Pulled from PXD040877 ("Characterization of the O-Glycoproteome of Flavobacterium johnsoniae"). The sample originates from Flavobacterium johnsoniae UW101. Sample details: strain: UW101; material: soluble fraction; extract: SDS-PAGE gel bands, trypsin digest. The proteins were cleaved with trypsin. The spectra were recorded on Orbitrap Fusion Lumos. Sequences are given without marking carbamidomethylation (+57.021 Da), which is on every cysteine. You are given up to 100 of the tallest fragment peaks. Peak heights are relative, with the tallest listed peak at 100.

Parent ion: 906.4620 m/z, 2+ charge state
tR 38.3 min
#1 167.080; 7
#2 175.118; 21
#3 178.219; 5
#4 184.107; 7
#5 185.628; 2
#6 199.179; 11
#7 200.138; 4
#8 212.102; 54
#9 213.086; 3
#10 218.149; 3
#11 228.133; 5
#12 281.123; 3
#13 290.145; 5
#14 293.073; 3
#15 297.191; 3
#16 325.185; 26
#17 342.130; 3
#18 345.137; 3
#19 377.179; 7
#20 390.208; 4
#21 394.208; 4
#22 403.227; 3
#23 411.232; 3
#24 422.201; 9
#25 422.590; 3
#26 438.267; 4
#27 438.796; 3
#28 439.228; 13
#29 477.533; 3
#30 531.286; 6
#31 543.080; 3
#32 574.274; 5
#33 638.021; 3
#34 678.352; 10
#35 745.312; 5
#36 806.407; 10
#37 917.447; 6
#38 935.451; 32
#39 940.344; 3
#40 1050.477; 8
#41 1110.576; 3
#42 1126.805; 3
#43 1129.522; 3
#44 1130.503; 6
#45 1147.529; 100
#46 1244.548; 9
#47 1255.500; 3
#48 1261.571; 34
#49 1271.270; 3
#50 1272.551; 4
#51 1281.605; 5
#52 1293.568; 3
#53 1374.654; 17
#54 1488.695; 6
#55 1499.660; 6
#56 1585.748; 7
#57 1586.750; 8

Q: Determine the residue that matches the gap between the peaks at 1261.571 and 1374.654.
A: Spacing 113.083 -> leucine or isoleucine (L/I), residue mass 113.084.

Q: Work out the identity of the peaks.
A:
175.118	y1
290.145	y2
403.227	y3
531.286	y4
678.352	y5
806.407	y6
935.451	y7
1050.477	y8
1147.529	y9
574.274	y9^2+
1261.571	y10
1374.654	y11
1488.695	y12
1585.748	y13
438.267	b4
917.447	y7-H2O
1129.522	y9-H2O
1130.503	y9-NH3
1244.548	y10-NH3
199.179	a2
184.107	int. PN-CO
200.138	int. NL-CO
212.102	int. PN
213.086	int. PD
228.133	int. NL
325.185	int. LPN
342.130	int. PDE
439.228	int. PNLN
745.312	int. PDEQFQ
1586.750	y13 M+1

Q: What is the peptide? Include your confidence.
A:
1. ILPNLNPDEQFQLDR - firm, 99%